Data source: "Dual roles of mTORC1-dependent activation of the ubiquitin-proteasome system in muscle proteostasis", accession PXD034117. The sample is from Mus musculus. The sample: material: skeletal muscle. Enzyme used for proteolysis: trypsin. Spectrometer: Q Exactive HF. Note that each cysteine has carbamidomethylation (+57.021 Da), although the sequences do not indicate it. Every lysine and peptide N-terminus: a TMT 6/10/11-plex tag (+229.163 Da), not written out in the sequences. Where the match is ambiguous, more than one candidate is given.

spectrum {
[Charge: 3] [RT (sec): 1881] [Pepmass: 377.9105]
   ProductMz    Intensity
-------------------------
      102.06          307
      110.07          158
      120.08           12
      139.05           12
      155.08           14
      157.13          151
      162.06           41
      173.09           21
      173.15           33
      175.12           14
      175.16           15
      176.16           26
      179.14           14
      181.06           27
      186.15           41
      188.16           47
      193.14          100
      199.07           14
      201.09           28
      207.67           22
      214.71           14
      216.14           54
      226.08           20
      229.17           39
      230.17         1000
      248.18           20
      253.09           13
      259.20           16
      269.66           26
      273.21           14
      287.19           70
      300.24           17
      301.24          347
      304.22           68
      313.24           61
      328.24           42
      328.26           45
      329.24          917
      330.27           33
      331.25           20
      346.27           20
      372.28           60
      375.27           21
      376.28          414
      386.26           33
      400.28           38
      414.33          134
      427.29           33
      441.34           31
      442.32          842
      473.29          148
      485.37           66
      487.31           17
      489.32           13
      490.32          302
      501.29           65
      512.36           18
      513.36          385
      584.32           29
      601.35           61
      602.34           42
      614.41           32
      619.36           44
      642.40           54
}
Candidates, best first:
1. VLAEGGK (confidence 70%)
2. VLEAGGK (confidence 5%)
The order of two neighbouring residues is in doubt.
Precursor neutral mass: 1130.710 Da
Peaks accounted for for the first candidate:
y1 376.28
y3 490.32
y4 619.36
b1 329.24
b2 442.32
b3 513.36
b4 642.40
y3-NH3 473.29
y4-H2O 601.35
y4-NH3 602.34
a1 301.24
a2 414.33
a3 485.37
a4 614.41
int. AE-CO 173.09
int. AE 201.09
immonium E 102.06
whole tag 230.17